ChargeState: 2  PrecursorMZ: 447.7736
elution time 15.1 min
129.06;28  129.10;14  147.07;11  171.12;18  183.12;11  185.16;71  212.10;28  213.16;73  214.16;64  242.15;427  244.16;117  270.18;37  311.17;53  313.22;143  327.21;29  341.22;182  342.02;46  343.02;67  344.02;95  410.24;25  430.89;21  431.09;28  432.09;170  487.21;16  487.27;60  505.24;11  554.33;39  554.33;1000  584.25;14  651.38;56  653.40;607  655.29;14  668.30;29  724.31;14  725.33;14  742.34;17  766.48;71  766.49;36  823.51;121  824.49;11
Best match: AGIVPNVPK
Probability correct: 99%
Also possible: none
PTMs: none | Elemental formula: C41H71N11O11 | Calculated monoisotopic mass: 893.5335 Da | Precursor mass error: -0.9 ppm | Cleavages seen: 5 of 8 | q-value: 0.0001 | Residues whose order the peaks leave open: P5-V7, P8-K9
Peaks accounted for: y2 244.16, y5 554.33, y6 653.40, y6^2 327.21, y7 766.48, y8 823.51, b2 129.06, b3 242.15, b4 341.22, b7 651.38, y1-H2O 129.10, a3 214.16, a4 313.22, int(IV-CO) 185.16, int(PN) 212.10, int(IV) 213.16, int(GIV) 270.18, int(VPN) 311.17, int(VPNV) 410.24

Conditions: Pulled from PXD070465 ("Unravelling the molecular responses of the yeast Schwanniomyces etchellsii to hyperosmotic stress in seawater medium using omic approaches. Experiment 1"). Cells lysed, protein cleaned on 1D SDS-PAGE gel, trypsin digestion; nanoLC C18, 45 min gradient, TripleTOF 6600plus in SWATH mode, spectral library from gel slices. Sample conditions: organism: Schwanniomyces etchellsii; strain: CECT 11406; material: yeast cells. Protease: trypsin. Run on TripleTOF 6600+.